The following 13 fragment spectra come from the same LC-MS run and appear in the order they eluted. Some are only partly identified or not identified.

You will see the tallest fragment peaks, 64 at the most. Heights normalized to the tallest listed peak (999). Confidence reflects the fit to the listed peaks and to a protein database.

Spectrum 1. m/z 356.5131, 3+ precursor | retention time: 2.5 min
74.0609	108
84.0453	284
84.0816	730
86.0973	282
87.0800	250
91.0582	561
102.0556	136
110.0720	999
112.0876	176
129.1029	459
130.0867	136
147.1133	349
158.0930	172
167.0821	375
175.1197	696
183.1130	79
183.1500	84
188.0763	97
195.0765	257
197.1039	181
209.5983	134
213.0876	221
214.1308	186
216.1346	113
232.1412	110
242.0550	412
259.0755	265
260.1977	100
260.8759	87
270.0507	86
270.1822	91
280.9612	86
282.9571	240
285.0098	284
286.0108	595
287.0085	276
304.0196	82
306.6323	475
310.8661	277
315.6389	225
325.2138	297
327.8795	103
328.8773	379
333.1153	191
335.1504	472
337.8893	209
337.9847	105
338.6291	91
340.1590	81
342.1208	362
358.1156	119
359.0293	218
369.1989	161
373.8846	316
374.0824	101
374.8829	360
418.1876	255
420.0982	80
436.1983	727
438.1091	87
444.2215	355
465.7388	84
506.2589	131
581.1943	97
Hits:
* HPNNVHHGR [high, 90%]
Formula: C44H66N20O12 | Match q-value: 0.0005 | Species: Homo sapiens
Ions assigned: 110.0720 Imm-H, 175.1197 y1, 214.1308 y2-H2O, 112.0876 Imm-R-NH3, 158.0930 y1-NH3, 369.1989 y3, 506.2589 y4, 232.1412 y2, 465.7388 y8++

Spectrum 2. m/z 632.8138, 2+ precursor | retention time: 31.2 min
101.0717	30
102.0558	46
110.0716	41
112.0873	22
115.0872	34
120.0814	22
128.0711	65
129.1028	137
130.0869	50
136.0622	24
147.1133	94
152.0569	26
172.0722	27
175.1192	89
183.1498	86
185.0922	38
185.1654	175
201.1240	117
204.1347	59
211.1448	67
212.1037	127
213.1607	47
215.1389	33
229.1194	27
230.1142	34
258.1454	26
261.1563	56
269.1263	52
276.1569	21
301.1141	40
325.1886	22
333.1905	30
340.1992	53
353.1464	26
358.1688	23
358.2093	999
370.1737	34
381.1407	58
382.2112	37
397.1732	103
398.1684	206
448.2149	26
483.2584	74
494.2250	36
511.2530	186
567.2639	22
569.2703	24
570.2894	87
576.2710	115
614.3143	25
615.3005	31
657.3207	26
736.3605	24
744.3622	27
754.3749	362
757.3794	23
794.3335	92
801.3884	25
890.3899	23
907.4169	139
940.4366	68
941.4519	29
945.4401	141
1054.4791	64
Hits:
* LPNGEPSPDPGGK [very high, 99%]
Formula: C54H85N15O20 | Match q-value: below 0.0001 | Species: Homo sapiens
Ions assigned: 358.2093 y4, 754.3749 y8, 398.1684 internal PNGE, 511.2530 b5, 907.4169 b9, 129.1028 y1-H2O, 212.1037 internal PN, 576.2710 y12++, 397.1732 internal PSPD, 147.1133 y1, 570.2894 y6, 183.1498 a2, 483.2584 a5, 940.4366 y10, 211.1448 b2, 1054.4791 y11, 204.1347 y2, 261.1563 y3, 340.1992 y4-H2O, 269.1263 internal PNG, 130.0869 y1-NH3, 102.0558 Imm-E, 301.1141 internal NGE, 185.0922 internal PS, 382.2112 b4, 494.2250 b5-NH3, 172.0722 internal NG, 657.3207 y7, 736.3605 y8-H2O, 890.3899 b9-NH3, 325.1886 b3, 567.2639 y12-H2O++

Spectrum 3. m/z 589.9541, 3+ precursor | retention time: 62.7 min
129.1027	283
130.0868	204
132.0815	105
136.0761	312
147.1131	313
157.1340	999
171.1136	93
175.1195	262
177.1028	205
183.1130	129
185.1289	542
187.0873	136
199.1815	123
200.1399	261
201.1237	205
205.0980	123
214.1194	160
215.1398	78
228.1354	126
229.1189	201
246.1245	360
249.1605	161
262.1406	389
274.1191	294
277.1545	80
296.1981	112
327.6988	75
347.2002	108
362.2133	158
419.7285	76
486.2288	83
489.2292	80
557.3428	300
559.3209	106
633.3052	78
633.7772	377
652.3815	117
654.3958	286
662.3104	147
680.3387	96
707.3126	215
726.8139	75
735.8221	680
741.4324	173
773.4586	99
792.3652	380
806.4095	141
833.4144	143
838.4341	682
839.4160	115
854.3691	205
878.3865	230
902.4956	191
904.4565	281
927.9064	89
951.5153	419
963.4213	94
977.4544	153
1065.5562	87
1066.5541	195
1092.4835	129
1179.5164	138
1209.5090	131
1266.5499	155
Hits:
* ALLGFSSDVTDREDDK [very high, 99%]
Formula: C74H118N20O30 | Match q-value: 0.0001 | Species: Homo sapiens
Ions assigned: 157.1340 a2, 735.8221 y13++, 185.1289 b2, 262.1406 y2, 792.3652 y14++, 633.7772 y11++, 147.1131 y1, 129.1027 y1-H2O, 878.3865 y7, 707.3126 y12++, 130.0868 y1-NH3, 1266.5499 y11, 977.4544 y8, 662.3104 y5, 1179.5164 y10, 1092.4835 y9, 489.2292 y8++, 726.8139 y13-H2O++

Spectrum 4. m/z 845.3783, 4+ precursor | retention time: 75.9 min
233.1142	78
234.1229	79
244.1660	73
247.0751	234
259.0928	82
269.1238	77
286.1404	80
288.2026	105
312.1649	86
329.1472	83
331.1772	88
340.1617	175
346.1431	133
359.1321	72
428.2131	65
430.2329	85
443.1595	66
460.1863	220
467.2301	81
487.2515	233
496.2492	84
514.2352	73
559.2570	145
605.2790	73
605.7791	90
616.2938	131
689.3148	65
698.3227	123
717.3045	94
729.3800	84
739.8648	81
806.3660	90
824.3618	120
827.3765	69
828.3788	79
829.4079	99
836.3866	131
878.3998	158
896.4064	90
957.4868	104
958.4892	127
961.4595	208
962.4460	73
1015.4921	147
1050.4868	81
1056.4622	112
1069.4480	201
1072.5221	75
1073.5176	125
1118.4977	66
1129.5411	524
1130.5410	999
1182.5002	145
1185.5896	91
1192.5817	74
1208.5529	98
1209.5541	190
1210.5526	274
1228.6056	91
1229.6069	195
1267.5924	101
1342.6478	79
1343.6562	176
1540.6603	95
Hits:
* LYQSAGGM[+15.9949]PGGM[+15.9949]PGGFPGGGAPPSGGASSGPTIEEVD [low, 60%]
Ions assigned: 1182.5002 b12, 824.3618 b8, 1540.6603 b16, 806.3660 b8-H2O, 233.1142 y2, 1118.4977 b12-CH4SO
Further peaks fit a co-eluting peptide: MDVNVGDIDIEGPEGK (2+), giving 247.0751 b2, 346.1431 b3, 430.2329 y4, 460.1863 b4, 487.2515 y5, 559.2570 b5, 616.2938 y6, 729.3800 y7, 957.4868 y9, 1072.5221 y10, 1129.5411 y11, 1228.6056 y12, 1342.6478 y13

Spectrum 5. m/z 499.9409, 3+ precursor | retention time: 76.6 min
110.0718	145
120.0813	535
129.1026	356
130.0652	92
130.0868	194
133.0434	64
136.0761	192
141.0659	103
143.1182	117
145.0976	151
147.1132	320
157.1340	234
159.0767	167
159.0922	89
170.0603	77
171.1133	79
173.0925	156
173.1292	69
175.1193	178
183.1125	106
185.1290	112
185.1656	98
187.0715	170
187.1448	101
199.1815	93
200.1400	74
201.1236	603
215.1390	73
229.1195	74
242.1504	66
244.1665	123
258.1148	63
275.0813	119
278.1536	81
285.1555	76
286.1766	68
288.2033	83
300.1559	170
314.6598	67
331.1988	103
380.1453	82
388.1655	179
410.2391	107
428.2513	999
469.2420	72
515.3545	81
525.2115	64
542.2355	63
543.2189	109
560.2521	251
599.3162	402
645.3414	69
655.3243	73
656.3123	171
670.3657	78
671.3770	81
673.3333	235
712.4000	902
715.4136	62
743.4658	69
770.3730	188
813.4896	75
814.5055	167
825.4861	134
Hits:
* TAIC[+57.0215]NLILGNPPSK [very high, 99%]
Formula: C65H112N18O20S | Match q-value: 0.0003 | Species: Homo sapiens
Ions assigned: 428.2513 y4, 712.4000 y7, 599.3162 y6, 129.1026 y1-H2O, 147.1132 y1, 560.2521 b5, 673.3333 b6, 157.1340 internal AI-CO, 130.0868 y1-NH3, 388.1655 internal IC[+57.0215]N, 656.3123 b6-NH3, 173.0925 b2, 145.0976 a2, 825.4861 y8, 275.0813 internal C[+57.0215]N, 143.1182 internal LG-CO, 185.1290 internal AI, 543.2189 b5-NH3, 410.2391 y4-H2O, 331.1988 y3, 171.1133 internal LG, 285.1555 internal LGN, 655.3243 b6-H2O, 645.3414 a6, 286.1766 b3, 133.0434 Imm-C(cam), 542.2355 b5-H2O

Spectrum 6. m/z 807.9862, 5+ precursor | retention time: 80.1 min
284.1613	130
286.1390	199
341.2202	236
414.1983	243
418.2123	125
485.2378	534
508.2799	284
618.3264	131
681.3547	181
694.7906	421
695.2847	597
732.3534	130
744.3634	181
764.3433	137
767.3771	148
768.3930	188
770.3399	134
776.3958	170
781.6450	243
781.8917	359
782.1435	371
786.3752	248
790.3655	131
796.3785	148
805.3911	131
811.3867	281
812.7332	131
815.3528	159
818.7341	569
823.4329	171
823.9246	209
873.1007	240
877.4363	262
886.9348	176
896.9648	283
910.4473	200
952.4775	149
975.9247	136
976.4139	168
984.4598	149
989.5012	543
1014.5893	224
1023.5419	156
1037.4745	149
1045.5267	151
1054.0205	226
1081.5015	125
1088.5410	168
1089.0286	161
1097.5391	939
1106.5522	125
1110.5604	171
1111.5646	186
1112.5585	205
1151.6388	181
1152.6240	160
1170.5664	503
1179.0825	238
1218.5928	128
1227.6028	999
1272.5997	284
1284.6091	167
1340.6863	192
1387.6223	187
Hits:
* ADVQAPVSPSETSQANPYSEGQFLDEHHSVNFHLGLK [high, 90%]
Formula: C177H263N49O60 | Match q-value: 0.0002 | Species: Homo sapiens
Ions assigned: 1227.6028 y21++, 1097.5391 y19++, 818.7341 y21+++, 989.5012 y17++, 485.2378 b5, 1170.5664 y20-NH3++, 896.9648 y15++, 786.3752 y20+++, 414.1983 b4, 1179.0825 y20++, 1054.0205 y18++, 1014.5893 y9, 286.1390 b3, 768.3930 b8, 1151.6388 y10, 681.3547 b7, 823.4329 y14++, 1088.5410 y19-H2O++, 1284.6091 y22++, 1089.0286 y19-NH3++, 1045.5267 y18-NH3++, 952.4775 b10, 284.1613 internal PVS, 1218.5928 y21-H2O++, 1081.5015 b11

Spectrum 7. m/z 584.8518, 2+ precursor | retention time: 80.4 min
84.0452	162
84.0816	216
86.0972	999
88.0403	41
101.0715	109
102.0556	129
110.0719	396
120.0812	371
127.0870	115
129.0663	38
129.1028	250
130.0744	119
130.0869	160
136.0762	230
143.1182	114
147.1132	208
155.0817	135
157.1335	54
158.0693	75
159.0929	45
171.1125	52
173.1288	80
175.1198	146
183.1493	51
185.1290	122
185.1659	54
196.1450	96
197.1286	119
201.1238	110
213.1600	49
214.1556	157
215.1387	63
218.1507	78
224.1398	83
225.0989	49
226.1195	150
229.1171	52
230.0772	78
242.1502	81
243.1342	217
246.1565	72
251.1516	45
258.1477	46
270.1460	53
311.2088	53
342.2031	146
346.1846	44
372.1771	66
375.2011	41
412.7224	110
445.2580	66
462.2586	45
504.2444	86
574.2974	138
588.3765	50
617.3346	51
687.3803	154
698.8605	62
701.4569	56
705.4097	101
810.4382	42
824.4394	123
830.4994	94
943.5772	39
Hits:
* GPALELVATVAK [very high, 99%]
Formula: C53H93N13O16 | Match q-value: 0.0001 | Species: Homo sapiens
Ions assigned: 86.0972 Imm-L/I, 129.1028 y1-H2O, 84.0816 Imm-K-NH3, 147.1132 y1, 84.0452 Imm-E-H2O, 130.0869 y1-NH3, 226.1195 b3, 342.2031 internal ELV, 155.0817 b2, 102.0556 Imm-E, 127.0870 a2, 201.1238 y2-NH3, 830.4994 y8, 218.1507 y2, 701.4569 y7, 588.3765 y6, 943.5772 y9

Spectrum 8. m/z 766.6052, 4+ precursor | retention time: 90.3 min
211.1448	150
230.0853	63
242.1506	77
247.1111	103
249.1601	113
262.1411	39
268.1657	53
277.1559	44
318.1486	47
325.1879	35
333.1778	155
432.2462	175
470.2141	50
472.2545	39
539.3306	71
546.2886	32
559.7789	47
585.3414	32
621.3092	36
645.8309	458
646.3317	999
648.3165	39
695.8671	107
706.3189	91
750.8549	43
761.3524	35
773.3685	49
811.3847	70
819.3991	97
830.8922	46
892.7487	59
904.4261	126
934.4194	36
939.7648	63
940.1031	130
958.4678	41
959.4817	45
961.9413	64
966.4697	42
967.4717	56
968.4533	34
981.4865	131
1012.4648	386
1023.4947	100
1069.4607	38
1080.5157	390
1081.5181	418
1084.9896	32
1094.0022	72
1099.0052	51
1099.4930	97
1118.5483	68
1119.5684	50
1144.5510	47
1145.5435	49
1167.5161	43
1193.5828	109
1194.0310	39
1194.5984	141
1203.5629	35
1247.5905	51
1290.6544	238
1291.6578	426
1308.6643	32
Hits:
* VM[+15.9949]AAAQAAHADDFIQEMEHGIYTDVGEK [high, 90%]
Formula: C131H199N35O46S2 | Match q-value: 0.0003 | Species: Homo sapiens
Ions assigned: 432.2462 y4, 333.1778 y3, 981.4865 y9, 940.1031 y26+++ isotope, 247.1111 b2, 706.3189 b14-NH3++, 811.3847 y7, 1118.5483 y10, 939.7648 y26+++, 1247.5905 y11, 559.7789 y10++, 318.1486 b3, 1167.5161 y20++, 1194.0310 y21-H2O++, 648.3165 y6, 325.1879 b4-CH4SO
Further peaks fit a co-eluting peptide: AAVPLGGFLC[+57.0215]NVADK (2+), giving 242.1506 b3, 262.1411 y2, 546.2886 y5, 819.3991 y7, 966.4697 y8, 1023.4947 y9, 1080.5157 y10, 1290.6544 y12

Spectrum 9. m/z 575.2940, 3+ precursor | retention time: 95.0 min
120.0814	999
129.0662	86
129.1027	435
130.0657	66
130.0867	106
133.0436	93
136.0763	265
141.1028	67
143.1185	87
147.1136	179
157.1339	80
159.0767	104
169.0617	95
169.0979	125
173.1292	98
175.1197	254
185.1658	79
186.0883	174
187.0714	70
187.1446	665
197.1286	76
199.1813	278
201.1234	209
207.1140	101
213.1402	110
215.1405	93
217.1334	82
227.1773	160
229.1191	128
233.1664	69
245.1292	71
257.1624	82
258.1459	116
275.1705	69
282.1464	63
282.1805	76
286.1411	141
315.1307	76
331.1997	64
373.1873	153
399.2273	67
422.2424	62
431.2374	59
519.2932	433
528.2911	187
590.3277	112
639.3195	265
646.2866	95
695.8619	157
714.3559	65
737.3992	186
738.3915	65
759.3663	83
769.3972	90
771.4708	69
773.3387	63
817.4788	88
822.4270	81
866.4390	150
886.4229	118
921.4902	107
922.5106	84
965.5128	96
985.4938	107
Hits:
* GQEYPAIVEFAPFQK [very high, 99%]
Formula: C82H118N18O23 | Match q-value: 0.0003 | Species: Homo sapiens
Ions assigned: 120.0814 Imm-F, 129.1027 y1-H2O, 519.2932 y4, 136.0763 Imm-Y, 737.3992 y6, 147.1136 y1, 186.0883 b2, 373.1873 internal PFQ, 866.4390 y7, 258.1459 y2-NH3, 590.3277 y5, 130.0867 y1-NH3, 965.5128 y8, 169.0617 b2-NH3, 646.2866 b6, 759.3663 b7, 257.1624 y2-H2O, 315.1307 b3, 282.1805 internal PAI, 275.1705 y2, 422.2424 y3

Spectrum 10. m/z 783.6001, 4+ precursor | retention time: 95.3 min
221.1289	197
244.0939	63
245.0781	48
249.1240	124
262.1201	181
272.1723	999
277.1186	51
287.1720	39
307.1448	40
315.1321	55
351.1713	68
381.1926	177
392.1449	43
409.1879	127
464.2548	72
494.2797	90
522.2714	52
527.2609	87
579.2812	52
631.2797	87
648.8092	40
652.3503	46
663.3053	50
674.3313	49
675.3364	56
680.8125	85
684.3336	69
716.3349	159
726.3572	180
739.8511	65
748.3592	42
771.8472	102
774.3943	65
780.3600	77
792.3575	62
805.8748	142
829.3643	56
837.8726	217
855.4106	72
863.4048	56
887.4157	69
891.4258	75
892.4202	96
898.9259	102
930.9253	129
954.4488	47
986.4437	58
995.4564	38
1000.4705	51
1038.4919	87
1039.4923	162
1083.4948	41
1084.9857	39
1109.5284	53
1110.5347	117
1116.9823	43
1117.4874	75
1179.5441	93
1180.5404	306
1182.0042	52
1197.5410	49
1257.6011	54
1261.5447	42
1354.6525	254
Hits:
* GFGFITFEDEQSVDQAVNM[+15.9949]HFHDIM[+15.9949]GK [very high, 99%]
Formula: C138H199N35O45S2 | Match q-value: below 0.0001 | Species: Homo sapiens
Ions assigned: 837.8726 y14++, 262.1201 b3, 381.1926 a4, 716.3349 y6, 805.8748 y14-CH4SO++, 930.9253 y16++, 409.1879 b4, 771.8472 y13-NH3++, 898.9259 y16-CH4SO++, 494.2797 a5, 631.2797 y10++, 680.8125 y11++, 780.3600 y13++, 1117.4874 y19++ isotope, 464.2548 y4, 855.4106 y15-CH4SO++, 887.4157 y15++, 351.1713 y3, 986.4437 y17-NH3++, 863.4048 y7, 829.3643 y14-NH3++, 315.1321 internal DQA, 522.2714 b5, 579.2812 y5, 1000.4705 y8, 1116.9823 y19++, 392.1449 internal FED, 1261.5447 y10, 748.3592 y13-CH4SO++, 648.8092 y11-CH4SO++, 1084.9857 y19-CH4SO++, 287.1720 y3-CH4SO
Further peaks fit a co-eluting peptide: GGPPFAFVEFEDPR (2+), giving 272.1723 y2, 527.2609 b6, 674.3313 b7, 792.3575 y6, 891.4258 y7, 1038.4919 y8, 1109.5284 y9

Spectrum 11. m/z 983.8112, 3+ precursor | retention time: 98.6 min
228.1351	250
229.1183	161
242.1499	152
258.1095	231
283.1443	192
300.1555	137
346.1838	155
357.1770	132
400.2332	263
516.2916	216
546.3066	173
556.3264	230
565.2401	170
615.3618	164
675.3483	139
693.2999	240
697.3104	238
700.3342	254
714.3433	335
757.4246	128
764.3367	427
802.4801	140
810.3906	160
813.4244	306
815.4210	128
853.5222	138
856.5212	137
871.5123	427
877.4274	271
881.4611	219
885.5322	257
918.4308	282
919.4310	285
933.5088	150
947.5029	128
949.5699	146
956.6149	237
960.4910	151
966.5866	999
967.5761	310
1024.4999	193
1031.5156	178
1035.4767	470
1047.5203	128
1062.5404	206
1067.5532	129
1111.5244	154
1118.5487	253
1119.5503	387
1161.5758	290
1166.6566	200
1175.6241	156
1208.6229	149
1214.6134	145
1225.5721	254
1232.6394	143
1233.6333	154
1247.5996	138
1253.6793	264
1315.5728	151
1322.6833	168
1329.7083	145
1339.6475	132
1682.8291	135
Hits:
* LNSGDNLIVEEAVQELNSFLAQENM[+15.9949]R [high, 90%]
Formula: C124H201N35O46S | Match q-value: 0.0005 | Species: Homo sapiens
Ions assigned: 764.3367 y6, 714.3433 b7, 813.4244 y7-CH4SO, 1161.5758 y10-CH4SO, 877.4274 y7, 1225.5721 y10, 1118.5487 y19++, 228.1351 b2, 693.2999 y5, 697.3104 b7-NH3, 1024.4999 y8, 565.2401 y4, 810.3906 b8-NH3, 1111.5244 y9, 960.4910 y8-CH4SO, 300.1555 internal EAV, 357.1770 internal VQE, 1047.5203 y9-CH4SO
Further peaks fit a co-eluting peptide: GFGYAEFEDLDSLLSALSLNEESLGNR (3+), giving 346.1838 y3, 675.3483 y6, 918.4308 y8, 1031.5156 y9

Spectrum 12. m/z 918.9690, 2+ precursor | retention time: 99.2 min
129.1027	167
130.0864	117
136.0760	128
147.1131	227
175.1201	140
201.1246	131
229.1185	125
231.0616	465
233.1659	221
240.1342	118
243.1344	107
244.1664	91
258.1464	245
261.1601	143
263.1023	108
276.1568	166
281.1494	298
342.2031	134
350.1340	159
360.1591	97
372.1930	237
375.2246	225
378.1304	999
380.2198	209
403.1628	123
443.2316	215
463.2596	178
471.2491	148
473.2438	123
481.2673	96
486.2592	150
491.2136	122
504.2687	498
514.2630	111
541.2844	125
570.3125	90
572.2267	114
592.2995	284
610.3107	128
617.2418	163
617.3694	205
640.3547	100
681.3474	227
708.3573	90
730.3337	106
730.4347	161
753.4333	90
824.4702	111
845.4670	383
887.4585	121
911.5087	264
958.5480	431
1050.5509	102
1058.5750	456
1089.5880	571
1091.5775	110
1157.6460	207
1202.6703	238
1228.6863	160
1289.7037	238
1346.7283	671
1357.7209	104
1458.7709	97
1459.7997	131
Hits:
* DDFLGSLMIDLIEVEK [very high, 99%]
Formula: C82H133N17O28S | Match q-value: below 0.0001 | Species: Homo sapiens
Ions assigned: 378.1304 b3, 1346.7283 y12, 1089.5880 y9, 504.2687 y4, 231.0616 b2, 958.5480 y8, 845.4670 y7, 258.1464 y2-H2O, 1202.6703 y10, 1289.7037 y11, 147.1131 y1, 375.2246 y3, 233.1659 internal FL-CO, 129.1027 y1-H2O, 276.1568 y2, 730.4347 y6, 350.1340 a3, 486.2592 y4-H2O, 471.2491 internal DLIE, 261.1601 internal FL, 342.2031 internal IDL, 1459.7997 y13, 201.1246 internal SL, 229.1185 internal ID, 473.2438 internal LMID, 491.2136 b4, 130.0864 y1-NH3, 263.1023 internal DF, 243.1344 internal IE, 360.1591 internal MID

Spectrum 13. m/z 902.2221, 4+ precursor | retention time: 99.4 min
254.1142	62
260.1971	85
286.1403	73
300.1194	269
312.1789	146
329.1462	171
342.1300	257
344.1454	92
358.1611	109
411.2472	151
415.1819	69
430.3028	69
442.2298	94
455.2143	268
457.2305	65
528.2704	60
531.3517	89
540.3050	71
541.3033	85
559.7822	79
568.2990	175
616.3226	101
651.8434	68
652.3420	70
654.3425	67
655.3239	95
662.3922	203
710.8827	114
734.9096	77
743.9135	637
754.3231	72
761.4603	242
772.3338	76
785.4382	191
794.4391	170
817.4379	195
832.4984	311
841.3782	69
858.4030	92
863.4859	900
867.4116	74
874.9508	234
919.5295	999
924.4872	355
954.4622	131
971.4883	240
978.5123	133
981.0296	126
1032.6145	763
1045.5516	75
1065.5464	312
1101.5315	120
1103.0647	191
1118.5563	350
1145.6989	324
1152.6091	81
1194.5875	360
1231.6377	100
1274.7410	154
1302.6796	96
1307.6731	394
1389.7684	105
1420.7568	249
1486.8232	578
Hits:
* ALLENMEGLFLAVDEIVDGGVILESDPQQVVHR [very high, 99%]
Formula: C159H257N41O52S | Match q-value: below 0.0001 | Species: Homo sapiens
Ions assigned: 863.4859 y7, 1307.6731 y11, 1194.5875 y10, 924.4872 y17++, 1118.5563 b10, 1065.5464 y9, 300.1194 internal SDP, 1420.7568 y12, 971.4883 b9, 874.9508 y16++, 817.4379 y15++, 1103.0647 y20++, 329.1462 internal VDGG, 411.2472 y3, 312.1789 y2, 978.5123 y8, 954.4622 b9-NH3, 981.0296 y18++, 1101.5315 b10-NH3, 710.8827 y12++, 358.1611 internal DEI, 1231.6377 b11, 1302.6796 b12, 858.4030 b8, 344.1454 internal VDE, 541.3033 b5, 1045.5516 y19++, 286.1403 internal AVD, 415.1819 internal AVDE, 841.3782 b8-NH3, 654.3425 y11++, 457.2305 internal VDEI

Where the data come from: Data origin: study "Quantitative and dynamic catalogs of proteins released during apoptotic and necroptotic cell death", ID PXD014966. Species sampled: Homo sapiens. Sample details: time: 7 h; method: label-free. The sample was digested using trypsin. The data were collected using HCD fragmentation.